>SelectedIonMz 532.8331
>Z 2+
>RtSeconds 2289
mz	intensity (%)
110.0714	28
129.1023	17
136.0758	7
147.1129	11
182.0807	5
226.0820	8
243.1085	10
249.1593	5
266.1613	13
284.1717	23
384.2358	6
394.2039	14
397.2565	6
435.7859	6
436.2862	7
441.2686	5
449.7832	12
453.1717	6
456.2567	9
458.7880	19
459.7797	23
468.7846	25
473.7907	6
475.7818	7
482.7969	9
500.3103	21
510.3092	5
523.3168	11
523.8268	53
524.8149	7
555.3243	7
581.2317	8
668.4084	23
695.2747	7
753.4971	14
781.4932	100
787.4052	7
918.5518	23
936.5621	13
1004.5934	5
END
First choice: LRADVILHK (prob. 99%)
Modifications: none | Elemental formula: C48H85N15O12 | Monoisotopic mass: 1063.6502 Da | Mass error: +1.3 ppm | Share of listed intensity explained: 60% | Bonds covered: 5 of 8 | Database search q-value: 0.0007 | Protein: Phospholipid-transporting ATPase ABCA1 (ABCA1, O95477) | Location: 173-181 | Species: Homo sapiens | Measured neutral mass: 1063.652 Da
Peak annotations:
ion	m/z
Imm-H	110.0714
y1-H2O	129.1023
y1	147.1129
y2-H2O	266.1613
y2	284.1717
y3	397.2565
internal-DVIL	441.2686
b4	456.2567
b8^2	459.7797
prec-H2O^2	523.8268
b5	555.3243
b6	668.4084
a7	753.4971
b7	781.4932
b8	918.5518

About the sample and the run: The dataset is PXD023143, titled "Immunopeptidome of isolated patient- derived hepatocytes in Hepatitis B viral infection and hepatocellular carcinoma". This one is from Homo sapiens. Sample details: extract: HLA-I bound peptides (immunoprecipitation). Protease digestion: not performed. The instrument was Orbitrap Fusion Lumos, and the fragmentation method was HCD.